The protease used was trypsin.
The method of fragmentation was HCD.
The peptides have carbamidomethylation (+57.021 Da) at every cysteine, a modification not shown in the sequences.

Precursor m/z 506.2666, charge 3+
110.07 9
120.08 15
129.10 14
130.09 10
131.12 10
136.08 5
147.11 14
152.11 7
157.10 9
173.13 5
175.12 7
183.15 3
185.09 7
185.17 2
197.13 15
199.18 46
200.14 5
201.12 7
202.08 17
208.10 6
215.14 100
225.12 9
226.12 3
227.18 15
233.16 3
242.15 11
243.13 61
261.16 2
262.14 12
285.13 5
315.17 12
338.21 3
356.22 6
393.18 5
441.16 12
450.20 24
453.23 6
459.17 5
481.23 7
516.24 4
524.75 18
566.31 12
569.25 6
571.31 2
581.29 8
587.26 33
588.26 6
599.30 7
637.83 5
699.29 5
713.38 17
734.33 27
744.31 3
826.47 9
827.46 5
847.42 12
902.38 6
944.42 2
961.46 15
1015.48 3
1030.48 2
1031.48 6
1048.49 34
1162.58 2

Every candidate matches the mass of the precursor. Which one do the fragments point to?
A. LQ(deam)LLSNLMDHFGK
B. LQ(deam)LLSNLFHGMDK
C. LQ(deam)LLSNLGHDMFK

Selected: B, LQ(deam)LLSNLFHGMDK.

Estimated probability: 99%
Ions assigned: imm(H) (110.07), imm(F) (120.08), y1-H2O (129.10), y1-NH3 (130.09), y1 (147.11), internal LS-CO (173.13), internal LL-CO (199.18), internal LS (201.12), internal SN (202.08), a2 (215.14), b2-H2O (225.12), internal LL (227.18), internal LF-CO (233.16), b2 (243.13), internal LF (261.16), y2 (262.14), internal FH (285.13), internal LSN (315.17), b3-H2O (338.21), b3 (356.22), y3 (393.18), internal HGMD (441.16), y4 (450.20), y8^2+ (481.23), y9^2+ (524.75), y5-H2O (569.25), y10^2+ (581.29), y5 (587.26), y11^2+ (637.83), y6 (734.33), y7 (847.42), y8-NH3 (944.42), y8 (961.46), y9-H2O (1030.48), y9 (1048.49)